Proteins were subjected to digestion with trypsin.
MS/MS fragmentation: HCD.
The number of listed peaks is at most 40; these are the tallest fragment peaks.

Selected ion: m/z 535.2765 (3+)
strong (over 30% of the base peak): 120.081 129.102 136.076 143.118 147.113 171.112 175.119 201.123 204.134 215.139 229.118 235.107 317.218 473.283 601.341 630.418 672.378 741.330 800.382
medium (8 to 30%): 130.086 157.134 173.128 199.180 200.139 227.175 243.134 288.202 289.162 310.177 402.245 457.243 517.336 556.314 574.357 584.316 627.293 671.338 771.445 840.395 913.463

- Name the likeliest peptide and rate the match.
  {"GLEESLGM(+15.99)VAQALNR": 0.99}

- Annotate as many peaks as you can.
  175.12 = y1, 289.16 = y2, 402.25 = y3, 473.28 = y4, 601.34 = y5, 672.38 = y6, 771.45 = y7, 171.11 = b2, 584.32 = y5-NH3, 143.12 = a2

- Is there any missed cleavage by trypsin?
  The peptide contains none.

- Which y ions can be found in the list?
  y1, y2, y3, y4, y5, y6 and y7.

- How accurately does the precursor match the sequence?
  Calculation gives m/z 535.2751, hence an error of +2.6 ppm.